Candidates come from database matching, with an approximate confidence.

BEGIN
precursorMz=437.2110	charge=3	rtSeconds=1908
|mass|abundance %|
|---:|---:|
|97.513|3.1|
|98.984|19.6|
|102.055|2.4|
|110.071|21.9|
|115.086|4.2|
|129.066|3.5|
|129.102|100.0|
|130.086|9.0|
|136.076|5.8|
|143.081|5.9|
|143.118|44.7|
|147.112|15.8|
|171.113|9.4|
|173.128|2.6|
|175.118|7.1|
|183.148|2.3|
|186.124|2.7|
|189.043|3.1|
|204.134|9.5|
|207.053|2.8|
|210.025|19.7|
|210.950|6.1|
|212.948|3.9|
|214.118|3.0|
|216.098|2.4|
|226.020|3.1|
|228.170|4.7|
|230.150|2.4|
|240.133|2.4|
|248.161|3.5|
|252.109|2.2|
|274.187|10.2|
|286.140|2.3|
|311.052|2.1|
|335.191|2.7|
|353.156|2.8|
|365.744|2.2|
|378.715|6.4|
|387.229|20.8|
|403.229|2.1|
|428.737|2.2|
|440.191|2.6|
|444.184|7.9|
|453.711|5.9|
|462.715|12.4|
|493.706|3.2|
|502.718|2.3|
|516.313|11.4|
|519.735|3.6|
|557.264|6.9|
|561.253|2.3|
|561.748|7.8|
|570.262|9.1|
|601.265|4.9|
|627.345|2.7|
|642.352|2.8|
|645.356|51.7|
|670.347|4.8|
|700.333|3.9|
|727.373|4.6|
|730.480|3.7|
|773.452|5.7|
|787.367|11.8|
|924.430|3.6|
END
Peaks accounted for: imm(H) 110.07, y1-H2O 129.10, y1-NH3 130.09, imm(Y) 136.08, a2 143.12, y1 147.11, b2 171.11, y2-H2O 230.15, y2 248.16, y3 335.19, int(TNH) 353.16, int(TNHS) 440.19, y8-H2O²⁺ 453.71, y8²⁺ 462.72, y9²⁺ 519.74, y10-H2O²⁺ 561.25, y10-NH3²⁺ 561.75, y10²⁺ 570.26, y5 601.27, y6 700.33, y7 787.37, y8 924.43
Hits:
* AVTNHSVYCSTK, 99%
Mods: none
Formula: C55H88N16O19S
Calculated monoisotopic mass: 1308.6132 Da
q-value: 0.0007
From protein: L-xylulose reductase (DCXR, Q7Z4W1)
Precursor neutral mass: 1308.611 Da

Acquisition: Species listed for the study: Homo sapiens and Mus musculus. Protease for the digest: trypsin. Analysis was carried out on Q Exactive.